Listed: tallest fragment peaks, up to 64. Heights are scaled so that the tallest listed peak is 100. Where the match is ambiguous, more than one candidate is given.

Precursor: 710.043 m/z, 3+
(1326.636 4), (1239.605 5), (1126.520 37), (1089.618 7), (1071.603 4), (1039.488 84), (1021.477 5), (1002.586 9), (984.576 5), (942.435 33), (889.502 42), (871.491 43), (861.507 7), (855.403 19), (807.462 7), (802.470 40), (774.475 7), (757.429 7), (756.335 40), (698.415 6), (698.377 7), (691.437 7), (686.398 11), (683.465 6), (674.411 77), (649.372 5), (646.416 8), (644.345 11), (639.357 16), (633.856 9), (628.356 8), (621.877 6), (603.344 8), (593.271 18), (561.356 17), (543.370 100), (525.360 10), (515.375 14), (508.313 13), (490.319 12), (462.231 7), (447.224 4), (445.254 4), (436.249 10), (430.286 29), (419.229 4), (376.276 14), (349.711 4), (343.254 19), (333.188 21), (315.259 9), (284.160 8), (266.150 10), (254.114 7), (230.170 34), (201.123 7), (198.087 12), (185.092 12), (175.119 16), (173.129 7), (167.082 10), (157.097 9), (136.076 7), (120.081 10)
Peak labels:
- 136.076: imm(Y)
- 157.097: int. SP-CO
- 167.082: int. SP-H2O
- 173.129: int. SL-CO
- 175.119: y1
- 185.092: int. SP
- 201.123: int. SL
- 230.170: cleaved tag
- 266.150: int. PSV-H2O
- 284.160: int. PSV
- 315.259: a1
- 333.188: y3
- 343.254: b1
- 430.286: b2
- 447.224: int. PSVY
- 462.231: y4
- 515.375: a3
- 525.360: b3-H2O
- 543.370: b3
- 593.271: y5
- 646.416: a4
- 674.411: b4
- 756.335: y6
- 774.475: a5
- 802.470: b5
- 855.403: y7
- 861.507: a6
- 871.491: b6-H2O
- 889.502: b6
- 942.435: y8
- 984.576: b7-H2O
- 1002.586: b7
- 1021.477: y9-H2O
- 1039.488: y9
- 1071.603: b8-H2O
- 1089.618: b8
- 1126.520: y10
- 1239.605: y11
- 1326.636: y12
Proposed peptide: [TMT6plex]-ISLMQSLSPSVYMEGTR
Match probability: 90%
Modified residues: a TMT 6/10/11-plex tag on the N-terminus | Matched intensity: 79% | Backbone bonds with an ion: 15 of 16 | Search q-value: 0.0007

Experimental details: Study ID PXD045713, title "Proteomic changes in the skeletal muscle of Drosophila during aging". Species: Drosophila melanogaster. Sample conditions: run type: fraction series; strain: w1118; material: thorax (skeletal muscle), male; mixed conditions: age 1 week and 8 weeks; fraction: 15. The enzyme used for digestion was trypsin. Data were collected with HCD fragmentation on Orbitrap Fusion.